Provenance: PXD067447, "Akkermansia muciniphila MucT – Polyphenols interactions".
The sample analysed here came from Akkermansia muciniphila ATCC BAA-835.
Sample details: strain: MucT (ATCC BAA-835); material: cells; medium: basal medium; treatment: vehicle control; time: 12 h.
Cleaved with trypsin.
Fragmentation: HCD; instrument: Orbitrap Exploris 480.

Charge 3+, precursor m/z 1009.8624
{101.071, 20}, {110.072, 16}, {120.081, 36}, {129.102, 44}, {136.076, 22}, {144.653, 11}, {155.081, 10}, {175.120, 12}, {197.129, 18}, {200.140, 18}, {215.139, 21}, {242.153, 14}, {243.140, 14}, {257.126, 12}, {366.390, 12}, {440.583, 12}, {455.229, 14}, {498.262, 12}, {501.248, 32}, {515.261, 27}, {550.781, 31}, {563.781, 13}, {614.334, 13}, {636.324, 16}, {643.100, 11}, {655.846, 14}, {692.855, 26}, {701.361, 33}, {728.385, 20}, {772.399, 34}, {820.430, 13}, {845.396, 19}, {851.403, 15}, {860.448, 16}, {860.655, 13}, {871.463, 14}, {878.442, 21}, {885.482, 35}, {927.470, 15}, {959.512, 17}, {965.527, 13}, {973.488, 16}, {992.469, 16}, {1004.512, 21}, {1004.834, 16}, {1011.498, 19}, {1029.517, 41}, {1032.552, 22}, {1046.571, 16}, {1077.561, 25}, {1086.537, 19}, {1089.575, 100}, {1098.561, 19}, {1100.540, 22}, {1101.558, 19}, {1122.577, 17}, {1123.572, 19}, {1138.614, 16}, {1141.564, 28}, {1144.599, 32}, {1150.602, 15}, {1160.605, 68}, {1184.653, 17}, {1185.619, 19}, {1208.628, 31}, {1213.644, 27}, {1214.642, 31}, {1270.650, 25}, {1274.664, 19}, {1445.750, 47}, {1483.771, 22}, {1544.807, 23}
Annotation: a2 at 101.071 | imm F at 120.081 | imm Y at 136.076 | y1 at 175.120 | b3 at 242.153 | y3 at 501.248 | b10^2+ at 515.261 | b11^2+ at 550.781 | b6 at 614.334 | b15^2+ at 692.855 | y5 at 701.361 | y6 at 772.399 | b18^2+ at 820.430 | b8 at 845.396 | y7 at 885.482 | b10-18 at 1011.498 | b10 at 1029.517 | y8 at 1032.552 | y9 at 1089.575 | b11 at 1100.540 | y10 at 1160.605 | b12 at 1213.644 | b12 iso1 at 1214.642 | b13 at 1270.650 | y13 at 1445.750 | b16 at 1483.771 | y14 at 1544.807
Plausible peptides: {"AGLDRTGC(+71.04)IAALGGGVVGDLAGFIASIYYR": "65%"}